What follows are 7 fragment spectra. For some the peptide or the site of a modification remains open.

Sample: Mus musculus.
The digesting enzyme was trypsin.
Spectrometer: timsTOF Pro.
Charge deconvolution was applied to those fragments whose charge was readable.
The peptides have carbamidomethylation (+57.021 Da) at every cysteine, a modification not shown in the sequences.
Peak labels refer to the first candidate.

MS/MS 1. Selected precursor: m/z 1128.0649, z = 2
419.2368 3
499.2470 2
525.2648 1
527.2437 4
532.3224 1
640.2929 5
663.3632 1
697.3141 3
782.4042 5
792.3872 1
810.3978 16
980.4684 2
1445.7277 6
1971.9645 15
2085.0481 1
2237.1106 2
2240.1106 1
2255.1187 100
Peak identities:
y5	640.2929
y6	697.3141
y7-H2O	792.3872
y7	810.3978
b12	1445.7277
parent	2255.1187
Suggested sequence: TVEYSKARYSM[Oxidation]LIGQSYSR
Confidence: 60%
Could also be: none of these, probability 40%

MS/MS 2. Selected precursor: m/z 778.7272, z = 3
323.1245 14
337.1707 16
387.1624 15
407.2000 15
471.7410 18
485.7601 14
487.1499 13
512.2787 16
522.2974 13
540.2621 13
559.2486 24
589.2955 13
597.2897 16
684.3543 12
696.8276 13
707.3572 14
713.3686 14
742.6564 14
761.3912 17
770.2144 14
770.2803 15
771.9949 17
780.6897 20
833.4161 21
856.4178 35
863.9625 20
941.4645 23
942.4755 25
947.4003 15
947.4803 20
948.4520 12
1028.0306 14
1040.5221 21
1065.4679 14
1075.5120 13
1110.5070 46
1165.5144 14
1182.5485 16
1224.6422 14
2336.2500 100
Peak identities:
b5	512.2787
b7	684.3543
y13(2+)	761.3912
y7	833.4161
b9	941.4645
b9+i	942.4755
b10	1040.5221
y19(2+)	1075.5120
y9	1110.5070
b12	1224.6422
Suggested sequence: AIAQQTAEQVLAYNQDLSGWK
Confidence: 90%

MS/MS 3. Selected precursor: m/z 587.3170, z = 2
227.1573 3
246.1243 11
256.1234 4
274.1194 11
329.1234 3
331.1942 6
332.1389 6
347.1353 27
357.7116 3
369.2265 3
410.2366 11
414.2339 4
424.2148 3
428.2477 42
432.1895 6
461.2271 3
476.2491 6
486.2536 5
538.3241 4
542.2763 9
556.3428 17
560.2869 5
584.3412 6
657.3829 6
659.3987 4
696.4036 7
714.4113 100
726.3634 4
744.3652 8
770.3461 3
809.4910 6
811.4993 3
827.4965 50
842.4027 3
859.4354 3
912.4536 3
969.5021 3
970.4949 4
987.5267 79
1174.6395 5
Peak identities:
int CI-CO	246.1243
int CI	274.1194
b3-H2O	329.1234
y3	331.1942
b3	347.1353
y7(2+)	357.7116
y4-H2O	410.2366
int TKPS	414.2339
y4	428.2477
int CIGT	432.1895
y5	556.3428
y6	657.3829
y7-H2O	696.4036
y7	714.4113
y8-H2O	809.4910
y8	827.4965
b9-H2O	912.4536
y9-H2O	969.5021
y9-NH3	970.4949
y9	987.5267
Suggested sequence: SVCIGTKPSPK
Confidence: 99%

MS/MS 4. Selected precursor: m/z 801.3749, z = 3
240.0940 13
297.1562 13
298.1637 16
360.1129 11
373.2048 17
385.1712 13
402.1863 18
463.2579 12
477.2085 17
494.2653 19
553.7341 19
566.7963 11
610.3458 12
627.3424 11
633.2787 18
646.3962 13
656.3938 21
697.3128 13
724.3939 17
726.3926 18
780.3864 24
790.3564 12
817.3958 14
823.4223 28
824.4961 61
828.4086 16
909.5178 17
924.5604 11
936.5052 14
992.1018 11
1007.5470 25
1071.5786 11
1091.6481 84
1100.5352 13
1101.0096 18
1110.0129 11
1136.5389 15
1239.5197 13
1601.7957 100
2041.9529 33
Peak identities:
y5(2+)	298.1637
y4	494.2653
b7	633.2787
b15(2+)	790.3564
y7	823.4223
y8	936.5052
y9	1007.5470
y20(2+)	1100.5352
y18	2041.9529
Suggested sequence: MASASQGHFDAYEALDLTEFAK
Confidence: 90%

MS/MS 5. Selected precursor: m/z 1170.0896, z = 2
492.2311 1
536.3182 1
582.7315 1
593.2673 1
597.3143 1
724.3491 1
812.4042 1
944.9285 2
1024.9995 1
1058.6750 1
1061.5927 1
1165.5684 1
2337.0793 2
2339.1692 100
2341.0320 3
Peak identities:
y4	492.2311
y5	593.2673
parent	2339.1692
Suggested sequence: LAQIHIQQQDQCVAITEESK
Confidence: 60%
Could also be: none of these, probability 40%

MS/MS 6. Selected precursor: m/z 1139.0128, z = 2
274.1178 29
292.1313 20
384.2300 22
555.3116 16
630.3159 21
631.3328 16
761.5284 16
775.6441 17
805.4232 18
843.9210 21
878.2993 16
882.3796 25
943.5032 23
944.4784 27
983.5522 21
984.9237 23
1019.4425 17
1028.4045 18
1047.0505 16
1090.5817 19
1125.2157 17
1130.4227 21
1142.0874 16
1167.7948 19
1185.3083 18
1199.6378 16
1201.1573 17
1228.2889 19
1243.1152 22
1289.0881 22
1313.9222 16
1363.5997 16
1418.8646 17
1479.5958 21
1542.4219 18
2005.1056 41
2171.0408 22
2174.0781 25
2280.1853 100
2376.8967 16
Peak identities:
y2	292.1313
b9	943.5032
b10	1090.5817
y10	1130.4227
Suggested sequence: AVLTSQETLFGGSDCTGNFCL
Confidence: 60%
Could also be: none of these, probability 40%

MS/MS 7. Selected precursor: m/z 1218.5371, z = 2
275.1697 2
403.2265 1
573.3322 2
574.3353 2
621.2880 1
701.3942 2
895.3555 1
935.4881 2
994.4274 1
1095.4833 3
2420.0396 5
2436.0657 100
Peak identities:
y2	275.1697
y3	403.2265
y5	573.3322
b6	621.2880
y6	701.3942
b8	895.3555
y8	935.4881
b9	994.4274
b10	1095.4833
Suggested sequence: ASSFLDNCVTDMCSFQGLQQK
Confidence: 90%